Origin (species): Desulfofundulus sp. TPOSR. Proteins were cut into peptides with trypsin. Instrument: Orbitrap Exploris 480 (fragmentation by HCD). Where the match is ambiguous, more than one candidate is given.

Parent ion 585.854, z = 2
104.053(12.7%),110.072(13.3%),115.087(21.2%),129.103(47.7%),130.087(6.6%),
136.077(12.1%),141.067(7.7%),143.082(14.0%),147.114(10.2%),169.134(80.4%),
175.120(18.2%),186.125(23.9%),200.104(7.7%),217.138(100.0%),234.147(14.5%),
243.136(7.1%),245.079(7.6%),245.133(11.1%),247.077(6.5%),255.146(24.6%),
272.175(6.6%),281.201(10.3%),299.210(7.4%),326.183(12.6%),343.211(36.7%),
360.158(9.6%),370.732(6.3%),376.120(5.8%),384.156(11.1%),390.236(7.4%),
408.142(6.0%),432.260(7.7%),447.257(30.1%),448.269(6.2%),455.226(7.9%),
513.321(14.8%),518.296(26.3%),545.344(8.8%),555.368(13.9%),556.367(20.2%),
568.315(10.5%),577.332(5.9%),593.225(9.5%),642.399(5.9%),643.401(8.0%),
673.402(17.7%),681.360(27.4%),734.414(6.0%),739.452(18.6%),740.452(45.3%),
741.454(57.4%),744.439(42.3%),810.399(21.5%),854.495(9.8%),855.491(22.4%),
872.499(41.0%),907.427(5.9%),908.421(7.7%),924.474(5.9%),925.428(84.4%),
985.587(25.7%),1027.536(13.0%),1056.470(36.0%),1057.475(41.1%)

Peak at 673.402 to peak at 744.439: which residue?
The interval measures 71.037 and matches alanine (A), residue mass 71.037.

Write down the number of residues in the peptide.
11 residues long.

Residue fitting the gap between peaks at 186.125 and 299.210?
Difference 113.085, in line with leucine or isoleucine (L/I) (residue mass 113.084).

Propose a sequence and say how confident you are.
GKLQAQLVTGR
Posterior probability: 99%

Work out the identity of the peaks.
y7: 744.44
y8: 872.50
y9: 985.59
b2: 186.13
b7: 739.45
y1: 175.12
y6: 673.40
b3-H2O: 281.20
y8-H2O: 854.50
y5: 545.34
y4: 432.26
b3: 299.21

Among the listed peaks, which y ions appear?
y1, y4, y5, y6, y7, y8 and y9.

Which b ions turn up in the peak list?
b2, b3 and b7.